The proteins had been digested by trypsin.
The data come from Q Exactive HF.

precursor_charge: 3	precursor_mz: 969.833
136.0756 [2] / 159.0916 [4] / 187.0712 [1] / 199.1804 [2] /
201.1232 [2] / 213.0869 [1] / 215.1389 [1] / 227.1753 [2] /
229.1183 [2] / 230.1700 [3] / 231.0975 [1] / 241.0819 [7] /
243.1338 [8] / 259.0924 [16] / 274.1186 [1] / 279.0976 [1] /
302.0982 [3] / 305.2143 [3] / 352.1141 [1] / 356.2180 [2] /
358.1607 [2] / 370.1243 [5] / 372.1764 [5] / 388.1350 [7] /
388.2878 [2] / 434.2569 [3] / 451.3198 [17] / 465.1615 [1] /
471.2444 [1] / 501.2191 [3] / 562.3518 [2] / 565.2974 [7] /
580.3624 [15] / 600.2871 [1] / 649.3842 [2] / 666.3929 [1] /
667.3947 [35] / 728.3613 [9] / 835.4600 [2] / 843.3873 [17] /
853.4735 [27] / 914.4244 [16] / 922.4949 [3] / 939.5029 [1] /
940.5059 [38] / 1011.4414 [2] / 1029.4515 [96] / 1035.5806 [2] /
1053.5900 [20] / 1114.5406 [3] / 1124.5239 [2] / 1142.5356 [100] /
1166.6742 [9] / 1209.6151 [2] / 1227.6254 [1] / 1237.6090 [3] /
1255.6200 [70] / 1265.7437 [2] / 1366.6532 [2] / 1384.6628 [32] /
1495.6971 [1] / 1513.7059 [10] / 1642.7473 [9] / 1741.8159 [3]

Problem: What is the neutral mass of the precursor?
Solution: 2906.477 Da [(m/z − 1.00728) × 3].

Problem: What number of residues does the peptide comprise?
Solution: The peptide is 19 residues long.

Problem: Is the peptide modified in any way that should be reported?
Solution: Yes, it has a TMTpro tag on the N-terminus and a TMTpro tag on K19.

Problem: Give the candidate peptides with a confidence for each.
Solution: (tmtpro)-EMYDADLLEEEVIISWSEK(tmtpro)
Certainty: secure, 99%

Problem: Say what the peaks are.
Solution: 1142.54 = b(7), 1029.45 = b(6), 1255.62 = b(8), 940.51 = y(5), 667.39 = y(3), 1384.66 = b(9), 853.47 = y(4), 1053.59 = y(6), 451.32 = y(1), 843.39 = b(4), 259.09 = internal EE, 914.42 = b(5), 580.36 = y(2), 1513.71 = b(10), 728.36 = b(3), 1166.67 = y(7), 1642.75 = b(11), 243.13 = internal LE, 388.14 = internal EEE, 241.08 = internal EE-H2O, 565.30 = b(2), 370.12 = internal EEE-H2O, 372.18 = internal LEE, 159.09 = Imm-W, 434.26 = b(1), 501.22 = internal LEEE, 922.49 = y(5)-H2O, 1741.82 = b(12), 302.10 = internal DAD, 305.21 = cleaved tag, 1237.61 = y(18)²⁺, 1114.54 = a(7), 201.12 = internal IS, 1124.52 = b(7)-H2O, 199.18 = internal LL-CO, 835.46 = y(4)-H2O, 1011.44 = b(6)-H2O, 136.08 = Imm-Y, 1035.58 = y(6)-H2O, 1366.65 = b(9)-H2O, 1265.74 = y(8), 356.22 = internal LLE, 227.18 = internal LL, 649.38 = y(3)-H2O, 358.16 = internal EEV, 229.12 = internal DL, 562.35 = y(2)-H2O, 231.10 = internal EE-CO, 215.14 = internal LE-CO, 1227.63 = a(8), 1495.70 = b(10)-H2O, 187.07 = internal DA, 279.10 = internal YD, 465.16 = internal YDAD, 274.12 = internal SW, 471.24 = internal DLLE

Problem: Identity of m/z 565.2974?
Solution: You are looking at b(2) at m/z 565.2974, which corresponds to the first 2 residues (EM), charge 1+.

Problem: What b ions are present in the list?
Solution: b1, b2, b3, b4, b5, b6, b7, b8, b9, b10, b11 and b12.

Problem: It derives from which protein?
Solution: Eukaryotic translation initiation factor 5 (Eif5, Q07205), residues 337 to 355 (other genes whose proteins hold it: 2).